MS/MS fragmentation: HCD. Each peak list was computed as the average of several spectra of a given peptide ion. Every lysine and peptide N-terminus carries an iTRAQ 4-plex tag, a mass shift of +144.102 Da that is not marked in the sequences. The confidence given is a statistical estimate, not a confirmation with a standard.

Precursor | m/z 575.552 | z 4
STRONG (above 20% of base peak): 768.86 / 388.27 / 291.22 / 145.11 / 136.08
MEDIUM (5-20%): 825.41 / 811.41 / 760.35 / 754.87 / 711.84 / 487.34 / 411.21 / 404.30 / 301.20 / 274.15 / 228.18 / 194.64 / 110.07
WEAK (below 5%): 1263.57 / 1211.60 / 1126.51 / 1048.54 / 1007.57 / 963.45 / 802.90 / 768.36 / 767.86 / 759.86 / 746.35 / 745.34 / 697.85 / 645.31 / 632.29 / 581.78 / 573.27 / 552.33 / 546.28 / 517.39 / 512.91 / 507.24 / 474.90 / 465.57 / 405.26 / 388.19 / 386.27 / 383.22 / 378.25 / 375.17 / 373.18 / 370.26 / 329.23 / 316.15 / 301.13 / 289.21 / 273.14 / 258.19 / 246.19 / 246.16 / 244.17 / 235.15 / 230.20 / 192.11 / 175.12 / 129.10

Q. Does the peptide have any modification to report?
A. No, nothing to report.

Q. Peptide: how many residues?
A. 16 amino acid residues.

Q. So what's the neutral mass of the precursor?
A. By the relation M = (m/z − 1.00728) × 4, M is 2298.179 Da.

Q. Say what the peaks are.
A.
110.07 Imm-H
136.08 Imm-Y
145.11 whole tag
194.64 y2^2+
246.16 a1
273.14 internal-HY-28
274.15 b1
291.22 y1
301.13 internal-HY
316.15 b4^2+
370.26 y2-18
373.18 b5^2+
375.17 internal-PYN
383.22 a2
388.19 b8^3+
388.27 y2
411.21 b2
474.90 b10^3+
487.34 y3
512.91 b11^3+
546.28 a3
573.27 b8-17^2+
581.78 b8^2+
711.84 b10^2+
745.34 b5
759.86 b11-18^2+
760.35 b11-17^2+
768.86 b11^2+
825.41 b12^2+

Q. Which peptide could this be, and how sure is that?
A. EHYGNFNRPYNIYVPK
Conf.: 0.99
Other candidates: -

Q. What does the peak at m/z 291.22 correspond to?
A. m/z 291.22 is assigned as y1, that is, the last residue (K), charge 1+.